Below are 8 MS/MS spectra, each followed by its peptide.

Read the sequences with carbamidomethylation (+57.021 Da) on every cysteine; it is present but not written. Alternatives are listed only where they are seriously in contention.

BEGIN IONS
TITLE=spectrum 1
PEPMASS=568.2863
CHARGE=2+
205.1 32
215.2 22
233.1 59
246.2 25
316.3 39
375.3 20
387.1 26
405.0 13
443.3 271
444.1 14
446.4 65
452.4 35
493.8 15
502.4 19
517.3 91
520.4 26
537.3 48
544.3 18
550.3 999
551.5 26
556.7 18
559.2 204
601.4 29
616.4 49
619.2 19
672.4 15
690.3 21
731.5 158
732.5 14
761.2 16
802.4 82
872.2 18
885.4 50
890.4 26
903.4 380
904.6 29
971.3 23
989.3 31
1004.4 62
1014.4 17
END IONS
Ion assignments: 246.2 [y2 +VK]; 375.3 [y3 +E]; 446.4 [y4 +A]; 517.3 [y5 +A]; 616.4 [y6 +V]; 731.5 [y7 +D]; 802.4 [y8 +A]; 903.4 [y9 +T]; 452.4 [y9++]; 233.1 [b2 +MT]; 520.4 [b5 +TAD]; 690.3 [b7 +VA]; 890.4 [b9 +AE]; 989.3 [b10 +V]; 885.4 [y9-H2O]; 443.3 [y9-H2O++]; 215.2 [b2-H2O]; 316.3 [b3-H2O]; 387.1 [b4-H2O]; 601.4 [b6-H2O]; 205.1 [a2]; 559.2 [p-H2O++]; 732.5 [y7 isotope]; 904.6 [y9 isotope]
Best hit: MTTADVAAEVK (99%)
Modified residues: none; Precursor mass error: -0.9 ppm; Stretches of unproven order: M1-T2

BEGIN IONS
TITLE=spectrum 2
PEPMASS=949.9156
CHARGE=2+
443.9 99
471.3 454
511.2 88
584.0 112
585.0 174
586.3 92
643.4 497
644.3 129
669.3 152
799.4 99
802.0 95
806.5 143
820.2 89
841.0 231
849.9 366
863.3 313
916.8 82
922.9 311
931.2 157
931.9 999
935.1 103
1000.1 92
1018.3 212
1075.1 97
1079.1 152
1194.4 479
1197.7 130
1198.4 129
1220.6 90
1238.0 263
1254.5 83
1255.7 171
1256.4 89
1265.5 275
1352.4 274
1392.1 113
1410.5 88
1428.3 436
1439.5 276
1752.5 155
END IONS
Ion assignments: 471.3 [y4]; 586.3 [y5 +D]; 643.4 [y6 +G]; 806.5 [y7 +Y]; 863.3 [y8 +G]; 1079.1 [y10 +DT]; 1194.4 [y11 +D]; 1265.5 [y12 +A]; 1352.4 [y13 +S]; 1439.5 [y14 +S]; 799.4 [y16++ +GT]; 849.9 [y17++ +T]; 820.2 [b9]; 935.1 [b10 +D]; 1256.4 [b13 +TGY]; 1428.3 [b15 +GD]; 1752.5 [b18 +PVQ]; 841.0 [y17-H2O++]; 1018.3 [b11-H2O]; 1410.5 [b15-H2O]; 644.3 [y6 isotope]
Best hit: EATGTSSADDTGYGDPVQK (99%)
Modified residues: none; Precursor mass error: -0.6 ppm; Stretches of unproven order: E1-A2, G4-T5, P16-Q18

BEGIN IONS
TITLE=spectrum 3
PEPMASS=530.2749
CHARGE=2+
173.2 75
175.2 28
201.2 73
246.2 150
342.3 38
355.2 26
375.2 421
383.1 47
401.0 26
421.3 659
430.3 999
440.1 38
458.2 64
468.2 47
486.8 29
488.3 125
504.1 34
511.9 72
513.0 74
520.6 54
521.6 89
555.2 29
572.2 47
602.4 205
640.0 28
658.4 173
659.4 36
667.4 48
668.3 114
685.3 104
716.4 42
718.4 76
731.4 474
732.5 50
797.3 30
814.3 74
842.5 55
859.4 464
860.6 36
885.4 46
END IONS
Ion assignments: 175.2 [y1 +R]; 246.2 [y2 +A]; 375.2 [y3 +E]; 488.3 [y4 +I]; 602.4 [y5 +N]; 731.4 [y6 +E]; 859.4 [y7 +Q]; 430.3 [y7++]; 486.8 [y8++ +L]; 201.2 [b2 +SL]; 458.2 [b4 +QE]; 572.2 [b5 +N]; 685.3 [b6 +I]; 814.3 [b7 +E]; 885.4 [b8 +A]; 842.5 [y7-NH3]; 421.3 [y7-H2O++]; 555.2 [b5-NH3]; 667.4 [b6-H2O]; 668.3 [b6-NH3]; 797.3 [b7-NH3]; 173.2 [a2]; 521.6 [p-H2O++]; 732.5 [y6 isotope]
Best hit: SLQENIEAR (99%)
Modified residues: none; Precursor mass error: -0.4 ppm; Stretches of unproven order: none

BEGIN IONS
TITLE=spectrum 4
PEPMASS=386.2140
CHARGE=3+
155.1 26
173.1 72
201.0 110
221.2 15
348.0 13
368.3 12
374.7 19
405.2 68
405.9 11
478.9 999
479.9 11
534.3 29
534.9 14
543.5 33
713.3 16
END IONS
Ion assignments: 405.2 [y7++]; 478.9 [y8++ +F]; 543.5 [y9++ +E]; 201.0 [b2 +AE]; 534.3 [y9-H2O++]; 173.1 [a2]
Best hit: AEFPFHAIPK (90%)
Modified residues: none; Precursor mass error: +10.8 ppm; Stretches of unproven order: P4-K10

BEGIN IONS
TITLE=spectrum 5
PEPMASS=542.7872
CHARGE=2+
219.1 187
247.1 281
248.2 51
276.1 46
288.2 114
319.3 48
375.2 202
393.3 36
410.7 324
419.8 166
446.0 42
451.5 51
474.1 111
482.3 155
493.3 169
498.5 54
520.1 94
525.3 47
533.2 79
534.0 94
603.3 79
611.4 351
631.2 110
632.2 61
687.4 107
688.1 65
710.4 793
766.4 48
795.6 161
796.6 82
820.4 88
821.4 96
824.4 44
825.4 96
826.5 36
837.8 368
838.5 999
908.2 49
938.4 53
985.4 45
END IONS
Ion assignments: 319.3 [y3 +ATK]; 482.3 [y4 +Y]; 611.4 [y5 +E]; 710.4 [y6 +V]; 838.5 [y7 +Q]; 419.8 [y7++]; 985.4 [y8 +F]; 493.3 [y8++]; 247.1 [b2 +VF]; 375.2 [b3 +Q]; 474.1 [b4 +V]; 603.3 [b5 +E]; 766.4 [b6 +Y]; 938.4 [b8 +AT]; 821.4 [y7-NH3]; 410.7 [y7-H2O++]; 219.1 [a2]; 820.4 [b7-NH3 or y7-H2O]; 534.0 [p-H2O++]
Best hit: VFQVEYATK (99%)
Modified residues: none; Precursor mass error: -0.2 ppm; Stretches of unproven order: A7-T8

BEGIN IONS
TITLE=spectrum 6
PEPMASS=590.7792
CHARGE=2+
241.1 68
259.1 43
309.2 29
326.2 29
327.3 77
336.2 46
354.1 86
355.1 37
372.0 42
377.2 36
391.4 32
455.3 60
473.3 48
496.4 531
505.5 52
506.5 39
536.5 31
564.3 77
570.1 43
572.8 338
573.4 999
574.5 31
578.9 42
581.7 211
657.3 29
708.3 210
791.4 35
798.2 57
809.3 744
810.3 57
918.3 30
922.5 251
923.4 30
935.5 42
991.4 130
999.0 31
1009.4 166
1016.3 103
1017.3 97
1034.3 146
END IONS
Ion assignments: 377.2 [y3 +MVK]; 708.3 [y6 +DSE]; 809.3 [y7 +T]; 922.5 [y8 +L]; 1009.4 [y9 +S]; 505.5 [y9++]; 259.1 [b3 +GNS]; 372.0 [b4 +L]; 473.3 [b5 +T]; 935.5 [b9]; 1034.3 [b10 +V]; 791.4 [y7-H2O]; 991.4 [y9-H2O]; 496.4 [y9-H2O++]; 241.1 [b3-H2O]; 354.1 [b4-H2O]; 455.3 [b5-H2O]; 570.1 [b6-H2O]; 657.3 [b7-H2O]; 918.3 [b9-NH3]; 1016.3 [b10-H2O]; 581.7 [p-H2O++]; 810.3 [y7 isotope]; 923.4 [y8 isotope]
Best hit: GNSLTDSEMVK (99%)
Modified residues: none; Precursor mass error: -0.3 ppm; Stretches of unproven order: G1-N2, D6-E8

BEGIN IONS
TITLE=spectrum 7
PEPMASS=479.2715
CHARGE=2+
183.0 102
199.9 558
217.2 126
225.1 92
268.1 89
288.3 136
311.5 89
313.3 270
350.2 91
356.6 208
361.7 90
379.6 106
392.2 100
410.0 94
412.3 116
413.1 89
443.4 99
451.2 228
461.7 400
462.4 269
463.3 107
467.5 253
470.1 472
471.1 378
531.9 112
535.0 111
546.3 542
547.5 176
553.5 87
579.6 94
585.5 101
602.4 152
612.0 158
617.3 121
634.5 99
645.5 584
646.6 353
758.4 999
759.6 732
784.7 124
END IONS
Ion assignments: 288.3 [y2 +IR]; 546.3 [y4 +EE]; 645.5 [y5 +V]; 758.4 [y6 +L]; 199.9 [b2 +AQ]; 313.3 [b3 +L]; 412.3 [b4 +V]; 183.0 [b2-NH3]; 470.1 [p-H2O++]; 547.5 [y4 isotope]
Best hit: AQLVEEIR (98%)
Modified residues: none; Precursor mass error: -0.7 ppm; Stretches of unproven order: A1-Q2, I7-R8

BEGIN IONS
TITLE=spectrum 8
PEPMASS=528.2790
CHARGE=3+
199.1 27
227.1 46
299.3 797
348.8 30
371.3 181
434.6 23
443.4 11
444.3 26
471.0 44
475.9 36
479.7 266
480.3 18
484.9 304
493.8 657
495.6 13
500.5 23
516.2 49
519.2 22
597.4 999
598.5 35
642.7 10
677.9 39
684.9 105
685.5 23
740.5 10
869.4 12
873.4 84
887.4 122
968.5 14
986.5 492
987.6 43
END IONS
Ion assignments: 371.3 [y3 +PVR]; 500.5 [y4 +E]; 597.4 [y5 +P]; 299.3 [y5++]; 348.8 [y6++ +V]; 684.9 [y12++]; 887.4 [b8]; 444.3 [b8++]; 986.5 [b9 +V]; 493.8 [b9++]; 484.9 [b9-H2O++ or y13-H2O+++]; 598.5 [y5 isotope]; 987.6 [b9 isotope]
Best hit: LTSFHSDVVPEPVR (90%)
Modified residues: none; Precursor mass error: +0.0 ppm; Stretches of unproven order: L1-T2, S3-V8, P12-R14

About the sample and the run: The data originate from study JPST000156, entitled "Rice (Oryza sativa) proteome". Organism: Oryza sativa. Digest: trypsin. The instrument was LTQ Orbitrap. Fragment m/z values are accurate only to about 0.5.